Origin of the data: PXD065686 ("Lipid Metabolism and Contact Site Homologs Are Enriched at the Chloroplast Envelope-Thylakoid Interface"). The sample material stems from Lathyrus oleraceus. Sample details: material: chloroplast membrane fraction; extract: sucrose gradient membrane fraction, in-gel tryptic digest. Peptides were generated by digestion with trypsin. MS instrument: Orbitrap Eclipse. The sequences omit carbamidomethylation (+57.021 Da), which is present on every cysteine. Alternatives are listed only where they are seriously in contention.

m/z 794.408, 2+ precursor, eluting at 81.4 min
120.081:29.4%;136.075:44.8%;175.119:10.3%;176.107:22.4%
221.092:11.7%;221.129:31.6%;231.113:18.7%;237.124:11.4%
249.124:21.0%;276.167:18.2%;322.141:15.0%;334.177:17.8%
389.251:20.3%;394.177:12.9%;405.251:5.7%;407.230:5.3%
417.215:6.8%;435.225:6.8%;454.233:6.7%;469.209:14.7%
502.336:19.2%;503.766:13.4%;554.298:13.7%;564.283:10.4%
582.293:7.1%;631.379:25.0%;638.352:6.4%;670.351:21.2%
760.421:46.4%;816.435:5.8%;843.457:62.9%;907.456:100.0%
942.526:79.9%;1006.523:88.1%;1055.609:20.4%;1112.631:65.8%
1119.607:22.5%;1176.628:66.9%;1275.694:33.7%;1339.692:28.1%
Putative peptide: FTYGLVM(ox)EEIITR
Match confidence: firm
Mods: oxidation on M7 | Formula: C72H114N16O22S | Calculated monoisotopic mass: 1586.8014 Da | Explained intensity: 95% | Order not shown by the fragments: F1-T2
What each peak is: 175.119 (y1+ +R), 276.167 (y2+ +T), 389.251 (y3+ +I), 502.336 (y4+ +I), 631.379 (y5+ +E), 760.421 (y6+ +E), 907.456 (y7+ +M(ox)), 454.233 (y7++), 1006.523 (y8+ +V), 503.766 (y8++), 1119.607 (y9+ +L), 1176.628 (y10+ +G), 1339.692 (y11+ +Y), 670.351 (y11++), 249.124 (b2+ +FT), 469.209 (b4+ +YG), 582.293 (b5+ +L), 843.457 (y7-CH4SO+), 942.526 (y8-CH4SO+), 1055.609 (y9-CH4SO+), 1112.631 (y10-CH4SO+), 1275.694 (y11-CH4SO+), 638.352 (y11-CH4SO++), 231.113 (b2-H2O+), 394.177 (b3-H2O+), 564.283 (b5-H2O+), 221.129 (a2+), 554.298 (a5+), 221.092 (int. YG), 322.141 (int. TYG), 334.177 (int. YGL), 417.215 (int. GLVM(ox)), 435.225 (int. TYGL), 120.081 (immonium F), 136.075 (immonium Y)